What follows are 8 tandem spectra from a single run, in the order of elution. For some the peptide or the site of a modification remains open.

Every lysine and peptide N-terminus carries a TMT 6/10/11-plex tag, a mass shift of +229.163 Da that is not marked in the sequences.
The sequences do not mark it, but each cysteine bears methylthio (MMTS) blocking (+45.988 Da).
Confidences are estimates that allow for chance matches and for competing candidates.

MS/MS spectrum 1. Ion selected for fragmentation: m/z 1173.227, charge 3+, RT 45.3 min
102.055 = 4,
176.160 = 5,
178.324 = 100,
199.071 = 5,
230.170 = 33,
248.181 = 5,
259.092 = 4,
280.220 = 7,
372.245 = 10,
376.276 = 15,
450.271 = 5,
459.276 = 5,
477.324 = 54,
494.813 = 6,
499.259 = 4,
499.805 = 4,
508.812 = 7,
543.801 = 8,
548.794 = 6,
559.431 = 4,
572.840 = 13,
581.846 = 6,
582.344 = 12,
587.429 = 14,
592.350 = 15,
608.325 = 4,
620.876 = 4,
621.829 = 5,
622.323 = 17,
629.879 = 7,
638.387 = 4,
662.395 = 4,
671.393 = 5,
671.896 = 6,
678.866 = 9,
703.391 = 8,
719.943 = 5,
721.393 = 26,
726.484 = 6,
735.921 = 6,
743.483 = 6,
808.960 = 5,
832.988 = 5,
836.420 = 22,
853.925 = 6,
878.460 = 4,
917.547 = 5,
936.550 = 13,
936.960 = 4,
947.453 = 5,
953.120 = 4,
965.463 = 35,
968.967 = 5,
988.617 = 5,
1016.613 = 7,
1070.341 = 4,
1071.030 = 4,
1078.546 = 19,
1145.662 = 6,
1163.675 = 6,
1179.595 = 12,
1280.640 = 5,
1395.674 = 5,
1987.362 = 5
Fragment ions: [(376.276, "y1"), (477.324, "y2"), (592.350, "y3"), (721.393, "y4"), (836.420, "y5"), (965.463, "y6"), (1078.546, "y7"), (1179.595, "y8"), (1280.640, "y9"), (587.429, "b1"), (622.323, "b7(2+)"), (678.866, "b8(2+)"), (947.453, "y6-H2O"), (743.483, "b3-H3PO4"), (372.245, "b3-H3PO4(2+)"), (917.547, "b5-H3PO4"), (459.276, "b5-H3PO4(2+)"), (499.259, "b5-H2O(2+)"), (1016.613, "b6-H3PO4"), (508.812, "b6-H3PO4(2+)"), (548.794, "b6-H2O(2+)"), (1145.662, "b7-H3PO4"), (629.879, "b8-H3PO4(2+)"), (559.431, "a1"), (102.055, "imm. E"), (230.170, "whole tag")]
Proposed sequence: KSS(ph)SSVQ(deam)LM(ox)ESSESTNTTIEDEDTK (toss-up) / KSS(ph)SSVQLM(ox)ESSESTN(deam)TTIEDEDTK (long shot) / KSS(ph)SSVQLM(ox)ESSESTNTTIEDEDTK with an M+1 precursor (long shot)

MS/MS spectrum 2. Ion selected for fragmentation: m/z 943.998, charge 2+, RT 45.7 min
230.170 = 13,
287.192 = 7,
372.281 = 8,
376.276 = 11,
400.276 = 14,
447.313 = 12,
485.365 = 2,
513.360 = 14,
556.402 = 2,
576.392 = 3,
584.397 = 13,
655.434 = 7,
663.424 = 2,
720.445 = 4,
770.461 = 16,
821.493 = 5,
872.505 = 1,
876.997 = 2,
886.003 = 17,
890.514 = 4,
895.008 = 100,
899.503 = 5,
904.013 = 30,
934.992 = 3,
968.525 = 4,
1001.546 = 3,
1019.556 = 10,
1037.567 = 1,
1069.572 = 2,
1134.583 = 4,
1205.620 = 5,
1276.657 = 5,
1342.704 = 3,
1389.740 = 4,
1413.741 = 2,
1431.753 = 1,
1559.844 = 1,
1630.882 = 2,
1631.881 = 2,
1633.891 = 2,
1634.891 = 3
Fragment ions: [(376.276, "y1"), (447.313, "y2"), (287.192, "b1"), (400.276, "b2"), (513.360, "b3"), (584.397, "b4"), (655.434, "b5"), (770.461, "b6"), (899.503, "b7"), (968.525, "b8-H3PO4"), (372.281, "a2"), (485.365, "a3"), (556.402, "a4"), (895.008, "parent-H3PO4(2+)"), (934.992, "parent-H2O(2+)"), (230.170, "whole tag")]
Proposed sequence: GILAADES(ph)VGSMAK (likely) / GILAADESVGS(ph)MAK (long shot)

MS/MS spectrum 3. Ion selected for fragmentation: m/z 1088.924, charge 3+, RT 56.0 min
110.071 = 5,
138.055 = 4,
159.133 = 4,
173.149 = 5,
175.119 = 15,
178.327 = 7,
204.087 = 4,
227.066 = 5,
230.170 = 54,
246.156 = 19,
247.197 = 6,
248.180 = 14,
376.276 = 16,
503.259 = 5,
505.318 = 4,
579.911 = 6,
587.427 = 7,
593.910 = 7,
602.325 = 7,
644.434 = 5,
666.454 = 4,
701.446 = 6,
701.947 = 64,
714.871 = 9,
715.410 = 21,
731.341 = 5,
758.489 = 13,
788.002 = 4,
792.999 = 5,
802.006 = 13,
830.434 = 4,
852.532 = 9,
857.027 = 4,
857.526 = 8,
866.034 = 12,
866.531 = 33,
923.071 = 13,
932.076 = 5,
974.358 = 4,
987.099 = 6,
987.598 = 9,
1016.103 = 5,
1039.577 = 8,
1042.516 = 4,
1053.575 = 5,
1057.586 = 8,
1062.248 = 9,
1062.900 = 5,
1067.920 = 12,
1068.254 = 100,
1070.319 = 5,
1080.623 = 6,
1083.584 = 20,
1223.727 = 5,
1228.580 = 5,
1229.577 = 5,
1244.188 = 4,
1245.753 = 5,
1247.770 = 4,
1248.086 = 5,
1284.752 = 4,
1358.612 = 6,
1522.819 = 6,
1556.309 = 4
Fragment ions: [(175.119, "y1"), (246.156, "y2"), (503.259, "y4"), (602.325, "y5"), (715.410, "y6"), (830.434, "y7"), (587.427, "b1"), (593.910, "b4(2+)"), (644.434, "b5(2+)"), (701.947, "b6(2+)"), (758.489, "b7(2+)"), (802.006, "b8(2+)"), (866.531, "b9(2+)"), (923.071, "b10(2+)"), (987.099, "b11(2+)"), (1042.516, "y9-CH4SO"), (1228.580, "y11-CH4SO"), (792.999, "b8-H2O(2+)"), (857.526, "b9-H2O(2+)"), (230.170, "whole tag"), (987.598, "b11(2+) 13C"), (1229.577, "y11-CH4SO 13C")]
Proposed sequence: KKLETDISQ(deam)IQGEM(ox)EDIVQEAR (very likely)
Mods: deamidation on Q9 and oxidation on M14
Elemental formula: C131[13C]12H241N32[15N]3O48S
Bonds covered: 15 of 21
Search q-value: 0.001
Order not fixed by the main ion series: K2-E4, G12-E15, Q19-E20

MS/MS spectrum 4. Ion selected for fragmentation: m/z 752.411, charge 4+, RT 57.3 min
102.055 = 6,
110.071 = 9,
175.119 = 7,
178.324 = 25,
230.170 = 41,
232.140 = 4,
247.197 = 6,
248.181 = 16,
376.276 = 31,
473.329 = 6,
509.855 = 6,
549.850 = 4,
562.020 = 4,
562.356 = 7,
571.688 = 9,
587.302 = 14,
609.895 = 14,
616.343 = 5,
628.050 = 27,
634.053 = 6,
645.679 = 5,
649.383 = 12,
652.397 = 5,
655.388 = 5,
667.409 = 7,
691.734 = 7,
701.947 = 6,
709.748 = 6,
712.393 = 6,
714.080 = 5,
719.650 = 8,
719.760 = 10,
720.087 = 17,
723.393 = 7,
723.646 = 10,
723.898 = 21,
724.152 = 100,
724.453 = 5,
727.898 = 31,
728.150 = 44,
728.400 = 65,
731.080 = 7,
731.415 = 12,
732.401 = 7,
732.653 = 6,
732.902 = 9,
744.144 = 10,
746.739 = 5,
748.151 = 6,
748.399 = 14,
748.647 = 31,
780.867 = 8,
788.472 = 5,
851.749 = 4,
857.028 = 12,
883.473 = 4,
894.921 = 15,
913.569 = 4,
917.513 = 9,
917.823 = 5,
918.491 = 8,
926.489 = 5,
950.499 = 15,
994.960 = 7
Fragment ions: [(376.276, "y1"), (509.855, "y5(2+)"), (609.895, "y7(2+)"), (667.409, "y8(2+)"), (788.472, "y10(2+)"), (917.513, "y12(2+)"), (883.473, "y19(3+)"), (587.302, "b8(2+)"), (780.867, "b11(2+)"), (894.921, "b13(2+)"), (994.960, "b15(2+)"), (748.151, "parent-NH3(4+)"), (102.055, "imm. E"), (230.170, "whole tag"), (748.399, "parent-NH3(4+) 13C"), (748.647, "parent-NH3(4+) 13C2")]
Proposed sequence: ELTERAEDEEEIN(deam)AELTAKK (very likely)
Mods: deamidation on N13
Elemental formula: C120[13C]12H219N28[15N]3O47
Bonds covered: 8 of 19
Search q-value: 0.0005
Order not fixed by the main ion series: L2-D8, A14-E15, L16-K19

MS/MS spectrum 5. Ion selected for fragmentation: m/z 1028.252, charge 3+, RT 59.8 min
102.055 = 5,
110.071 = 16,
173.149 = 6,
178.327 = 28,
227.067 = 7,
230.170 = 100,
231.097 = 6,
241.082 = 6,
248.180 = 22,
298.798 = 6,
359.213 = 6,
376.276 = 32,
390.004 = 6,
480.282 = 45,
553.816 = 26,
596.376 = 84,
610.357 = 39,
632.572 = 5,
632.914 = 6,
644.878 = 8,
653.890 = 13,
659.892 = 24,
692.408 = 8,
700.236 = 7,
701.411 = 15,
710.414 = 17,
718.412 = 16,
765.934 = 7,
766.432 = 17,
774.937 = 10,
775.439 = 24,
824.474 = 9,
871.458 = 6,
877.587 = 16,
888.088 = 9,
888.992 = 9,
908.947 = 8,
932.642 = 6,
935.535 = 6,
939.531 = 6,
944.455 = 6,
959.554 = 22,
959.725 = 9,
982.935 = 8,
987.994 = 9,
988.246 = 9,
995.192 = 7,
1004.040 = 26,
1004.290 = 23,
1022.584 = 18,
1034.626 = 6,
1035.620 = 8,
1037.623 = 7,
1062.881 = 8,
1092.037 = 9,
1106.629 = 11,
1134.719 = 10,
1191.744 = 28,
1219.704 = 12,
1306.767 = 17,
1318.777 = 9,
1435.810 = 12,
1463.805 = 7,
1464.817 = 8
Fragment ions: [(376.276, "y1"), (877.587, "y4"), (1134.719, "y7"), (1191.744, "y8"), (596.376, "y8(2+)"), (1306.767, "y9"), (653.890, "y9(2+)"), (1435.810, "y10"), (718.412, "y10(2+)"), (359.213, "b1"), (959.554, "b5"), (480.282, "b5(2+)"), (1106.629, "b6"), (553.816, "b6(2+)"), (1219.704, "b7"), (610.357, "b7(2+)"), (1318.777, "b8"), (659.892, "b8(2+)"), (710.414, "b9(2+)"), (774.937, "b10(2+)"), (824.474, "b11(2+)"), (888.992, "b12(2+)"), (701.411, "b9-H2O(2+)"), (765.934, "b10-H2O(2+)"), (1022.584, "parent-NH3(3+)"), (231.097, "internal TE"), (102.055, "imm. E"), (230.170, "whole tag")]
Proposed sequence: EKGADFLVTEVEN(deam)GGSLGSKK (very likely)
Mods: deamidation on N13
Elemental formula: C125[13C]16H232N28[15N]4O43
Bonds covered: 13 of 20
Order not fixed by the main ion series: K2-D5, G15-L17, G18-K20

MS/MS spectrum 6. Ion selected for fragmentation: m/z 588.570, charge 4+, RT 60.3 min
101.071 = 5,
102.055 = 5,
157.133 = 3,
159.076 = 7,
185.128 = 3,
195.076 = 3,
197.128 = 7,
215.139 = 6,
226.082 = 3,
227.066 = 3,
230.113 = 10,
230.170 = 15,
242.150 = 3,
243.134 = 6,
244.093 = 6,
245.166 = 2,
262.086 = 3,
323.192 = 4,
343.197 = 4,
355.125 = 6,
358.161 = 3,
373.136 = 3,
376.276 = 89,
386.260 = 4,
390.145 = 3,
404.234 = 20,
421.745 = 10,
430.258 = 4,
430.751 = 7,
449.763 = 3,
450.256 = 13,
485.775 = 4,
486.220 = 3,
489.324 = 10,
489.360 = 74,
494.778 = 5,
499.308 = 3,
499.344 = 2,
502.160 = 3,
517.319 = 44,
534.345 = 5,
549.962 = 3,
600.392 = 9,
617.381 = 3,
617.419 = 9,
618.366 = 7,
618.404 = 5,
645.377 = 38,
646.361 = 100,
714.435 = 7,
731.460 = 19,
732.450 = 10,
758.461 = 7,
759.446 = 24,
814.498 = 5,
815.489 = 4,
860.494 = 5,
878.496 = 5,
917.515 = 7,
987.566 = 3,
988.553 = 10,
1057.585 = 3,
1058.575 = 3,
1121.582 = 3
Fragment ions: [(376.276, "y1"), (489.360, "y2"), (617.419, "y3"), (731.460, "y4"), (878.496, "y5"), (1121.582, "y7"), (404.234, "b2"), (517.319, "b3"), (646.361, "b4"), (759.446, "b5"), (860.494, "b6"), (917.515, "b7"), (988.553, "b8"), (600.392, "y3-NH3"), (714.435, "y4-NH3"), (814.498, "y5-CH4SO"), (1057.585, "y7-CH4SO"), (499.308, "b3-H2O"), (489.324, "a3"), (618.366, "a4"), (157.133, "internal AL-CO"), (159.076, "internal TG"), (185.128, "internal AL"), (197.128, "internal IT-H2O"), (215.139, "internal IT"), (230.113, "internal TGA"), (242.150, "internal QL"), (243.134, "internal IQ(deam)"), (244.093, "internal DQ"), (262.086, "internal M(ox)N"), (343.197, "internal ITGA"), (355.125, "internal EDQ-H2O"), (358.161, "internal LED"), (373.136, "internal EDQ"), (390.145, "internal QM(ox)N"), (486.220, "internal LEDQ"), (101.071, "imm. Q"), (102.055, "imm. E"), (230.170, "whole tag")]
Proposed sequence: SSIQ(deam)ITGALEDQM(ox)NQLK (likely)

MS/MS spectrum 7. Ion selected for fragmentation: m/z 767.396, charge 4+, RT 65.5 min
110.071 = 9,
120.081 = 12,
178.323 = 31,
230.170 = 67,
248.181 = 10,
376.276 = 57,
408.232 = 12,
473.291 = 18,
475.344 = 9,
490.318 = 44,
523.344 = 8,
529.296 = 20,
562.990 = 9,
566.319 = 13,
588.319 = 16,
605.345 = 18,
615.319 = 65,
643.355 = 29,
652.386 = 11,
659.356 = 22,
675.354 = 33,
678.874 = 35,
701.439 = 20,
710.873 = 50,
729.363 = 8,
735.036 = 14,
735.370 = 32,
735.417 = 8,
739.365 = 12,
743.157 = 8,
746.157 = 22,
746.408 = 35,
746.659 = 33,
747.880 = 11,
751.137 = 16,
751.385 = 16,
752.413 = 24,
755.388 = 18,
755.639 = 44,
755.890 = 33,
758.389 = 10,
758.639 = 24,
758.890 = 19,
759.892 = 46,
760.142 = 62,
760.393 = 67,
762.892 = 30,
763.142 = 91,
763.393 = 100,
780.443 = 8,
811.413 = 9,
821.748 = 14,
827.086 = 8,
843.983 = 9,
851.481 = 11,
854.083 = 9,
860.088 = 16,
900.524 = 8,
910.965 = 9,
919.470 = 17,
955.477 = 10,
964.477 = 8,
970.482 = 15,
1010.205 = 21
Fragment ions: [(376.276, "y1"), (490.318, "y2"), (605.345, "y3"), (752.413, "y4"), (851.481, "y5"), (919.470, "y13(2+)"), (659.356, "b4"), (408.232, "b5(2+)"), (529.296, "b7(2+)"), (615.319, "b9(2+)"), (747.880, "b11(2+)"), (739.365, "b17(3+)"), (473.291, "y2-NH3"), (588.319, "y3-NH3"), (762.892, "parent-H2O(4+)"), (763.142, "parent-NH3(4+)"), (110.071, "imm. H"), (120.081, "imm. F"), (230.170, "whole tag"), (763.393, "parent-NH3(4+) 13C")]
Proposed sequence: SNIDRLEGDHQLLQESLVFDNK and a calcium ion in place of two protons (+37.947 Da), position not fixed by the fragments (toss-up)

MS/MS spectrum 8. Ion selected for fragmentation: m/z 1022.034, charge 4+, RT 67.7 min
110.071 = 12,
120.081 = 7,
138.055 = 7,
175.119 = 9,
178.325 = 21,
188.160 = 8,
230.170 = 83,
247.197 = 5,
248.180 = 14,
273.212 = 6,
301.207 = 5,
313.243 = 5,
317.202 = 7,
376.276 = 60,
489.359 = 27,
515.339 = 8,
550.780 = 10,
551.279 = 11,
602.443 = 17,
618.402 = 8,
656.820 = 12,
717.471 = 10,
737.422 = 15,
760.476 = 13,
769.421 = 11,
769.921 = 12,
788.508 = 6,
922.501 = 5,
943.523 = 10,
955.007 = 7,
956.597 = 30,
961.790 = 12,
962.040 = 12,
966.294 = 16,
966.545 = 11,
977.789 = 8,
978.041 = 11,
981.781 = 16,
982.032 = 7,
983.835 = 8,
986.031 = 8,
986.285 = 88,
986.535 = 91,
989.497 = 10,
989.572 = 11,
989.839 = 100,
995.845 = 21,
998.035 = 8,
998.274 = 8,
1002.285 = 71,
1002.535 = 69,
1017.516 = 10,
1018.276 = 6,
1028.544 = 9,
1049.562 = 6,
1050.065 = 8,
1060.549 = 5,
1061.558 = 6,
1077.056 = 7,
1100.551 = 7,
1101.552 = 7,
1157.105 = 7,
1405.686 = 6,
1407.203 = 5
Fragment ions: [(376.276, "y1"), (489.359, "y2"), (618.402, "y3"), (760.476, "y5"), (956.597, "y7"), (943.523, "y12(2+)"), (1049.562, "y14(2+)"), (317.202, "b1"), (515.339, "b3"), (110.071, "imm. H"), (230.170, "whole tag"), (1050.065, "y14(2+) 13C")]
Proposed sequence: SVVLMS(ph)HLGRPDGVPMPDKY(ph)SLEPVAAELK with an M+2 precursor (likely) / SVVLMS(ph)HLGRPDGVPMPDKYS(ph)LEPVAAELK with an M+2 precursor (long shot)

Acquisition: The sample material stems from Mus musculus. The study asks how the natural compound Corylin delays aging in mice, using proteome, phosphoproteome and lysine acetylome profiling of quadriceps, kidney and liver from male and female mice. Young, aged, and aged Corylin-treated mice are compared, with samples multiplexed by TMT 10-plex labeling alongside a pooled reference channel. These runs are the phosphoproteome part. Sample conditions: strain: C57BL/6J; material: quadriceps muscle; extract: TiO2 phosphopeptide enrichment (acetyl-lysine flow-through); sex: male; mixed groups: young, aged, aged + Corylin, pooled reference. Digestion of the proteins employed trypsin. Analysis was carried out on Orbitrap Fusion Lumos.